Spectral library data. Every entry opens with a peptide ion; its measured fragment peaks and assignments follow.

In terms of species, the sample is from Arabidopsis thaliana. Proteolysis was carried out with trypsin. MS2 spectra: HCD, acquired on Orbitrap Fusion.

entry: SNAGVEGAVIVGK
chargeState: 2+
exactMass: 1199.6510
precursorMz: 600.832
msms:
- {mz: 115.050, intensity: 7}
- {mz: 129.102, intensity: 12, ann: "y1-H2O+"}
- {mz: 147.113, intensity: 10, ann: "y1+"}
- {mz: 157.060, intensity: 11}
- {mz: 167.045, intensity: 7}
- {mz: 174.087, intensity: 10, ann: "a2+"}
- {mz: 181.631, intensity: 5}
- {mz: 185.055, intensity: 13, ann: "b2-NH3+"}
- {mz: 186.087, intensity: 5, ann: "internal-NA"}
- {mz: 186.123, intensity: 5, ann: "y2-H2O+"}
- {mz: 202.082, intensity: 100, ann: "b2+"}
- {mz: 204.134, intensity: 34, ann: "y2+"}
- {mz: 228.134, intensity: 10, ann: "internal-AGV"}
- {mz: 240.097, intensity: 4, ann: "internal-EGA-H2O"}
- {mz: 243.109, intensity: 4, ann: "internal-NAG"}
- {mz: 256.092, intensity: 6, ann: "b3-NH3+"}
- {mz: 258.108, intensity: 4, ann: "internal-EGA"}
- {mz: 271.104, intensity: 8}
- {mz: 273.119, intensity: 25, ann: "b3+"}
- {mz: 285.119, intensity: 16}
- {mz: 295.103, intensity: 4}
- {mz: 303.202, intensity: 35, ann: "y3+"}
- {mz: 312.130, intensity: 5, ann: "b4-H2O+"}
- {mz: 313.114, intensity: 37, ann: "b4-NH3+"}
- {mz: 329.182, intensity: 4}
- {mz: 330.140, intensity: 21, ann: "b4+"}
- {mz: 339.166, intensity: 5}
- {mz: 341.217, intensity: 8, ann: "internal-GAVI"}
- {mz: 357.176, intensity: 13, ann: "internal-AGVE"}
- {mz: 367.162, intensity: 4}
- {mz: 384.188, intensity: 10}
- {mz: 401.213, intensity: 9, ann: "a5+"}
- {mz: 412.183, intensity: 7, ann: "b5-NH3+"}
- {mz: 416.287, intensity: 21, ann: "y4+"}
- {mz: 429.207, intensity: 5, ann: "b5+"}
- {mz: 440.286, intensity: 5}
- {mz: 442.266, intensity: 4}
- {mz: 456.246, intensity: 5}
- {mz: 470.256, intensity: 11}
- {mz: 470.745, intensity: 6}
- {mz: 513.262, intensity: 6}
- {mz: 515.356, intensity: 6, ann: "y5+"}
- {mz: 569.330, intensity: 7}
- {mz: 584.305, intensity: 5}
- {mz: 592.326, intensity: 4}
- {mz: 626.351, intensity: 5}
- {mz: 627.353, intensity: 5}
- {mz: 643.413, intensity: 23, ann: "y7+"}
- {mz: 644.415, intensity: 28}
- {mz: 697.386, intensity: 4}
- {mz: 698.390, intensity: 6}
- {mz: 754.443, intensity: 5, ann: "y8-H2O+"}
- {mz: 755.444, intensity: 9}
- {mz: 772.453, intensity: 38, ann: "y8+"}
- {mz: 773.456, intensity: 68}
- {mz: 843.420, intensity: 4}
- {mz: 871.520, intensity: 5, ann: "y9+"}
- {mz: 872.522, intensity: 17}
- {mz: 928.541, intensity: 12, ann: "y10+"}
- {mz: 929.545, intensity: 50}
- {mz: 940.472, intensity: 4}
- {mz: 999.568, intensity: 4}
- {mz: 1000.580, intensity: 32}
- {mz: 1125.588, intensity: 4}
Confidence in the match: near certain

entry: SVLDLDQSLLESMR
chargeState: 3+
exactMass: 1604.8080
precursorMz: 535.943
msms:
- {mz: 108.470, intensity: 5}
- {mz: 113.232, intensity: 4}
- {mz: 113.395, intensity: 4}
- {mz: 118.751, intensity: 5}
- {mz: 120.081, intensity: 5}
- {mz: 133.086, intensity: 6}
- {mz: 136.075, intensity: 82}
- {mz: 159.113, intensity: 81, ann: "a2+"}
- {mz: 161.186, intensity: 5}
- {mz: 173.127, intensity: 6, ann: "internal-SL-CO"}
- {mz: 175.119, intensity: 12, ann: "y1+"}
- {mz: 181.624, intensity: 13}
- {mz: 183.149, intensity: 7}
- {mz: 187.107, intensity: 37, ann: "b2+"}
- {mz: 201.123, intensity: 21, ann: "internal-SL"}
- {mz: 211.144, intensity: 11}
- {mz: 212.350, intensity: 6}
- {mz: 215.139, intensity: 17}
- {mz: 229.118, intensity: 15, ann: "internal-LD"}
- {mz: 247.297, intensity: 6}
- {mz: 250.799, intensity: 6}
- {mz: 258.799, intensity: 7}
- {mz: 265.118, intensity: 7}
- {mz: 266.123, intensity: 9}
- {mz: 270.691, intensity: 7}
- {mz: 289.132, intensity: 8, ann: "y2-NH3+"}
- {mz: 300.192, intensity: 9, ann: "b3+"}
- {mz: 388.182, intensity: 6}
- {mz: 393.192, intensity: 25, ann: "y3+"}
- {mz: 415.219, intensity: 12, ann: "b4+"}
- {mz: 419.299, intensity: 7}
- {mz: 438.088, intensity: 6}
- {mz: 457.229, intensity: 15, ann: "internal-LDLD"}
- {mz: 504.224, intensity: 10, ann: "y4-H2O+"}
- {mz: 522.235, intensity: 63, ann: "y4+"}
- {mz: 635.319, intensity: 100, ann: "y5+"}
- {mz: 656.289, intensity: 7}
- {mz: 748.408, intensity: 22, ann: "y6+"}
- {mz: 835.435, intensity: 29, ann: "y7+"}
- {mz: 840.397, intensity: 9}
- {mz: 946.068, intensity: 8}
- {mz: 1078.532, intensity: 9}
- {mz: 1457.291, intensity: 7}
Confidence in the match: near certain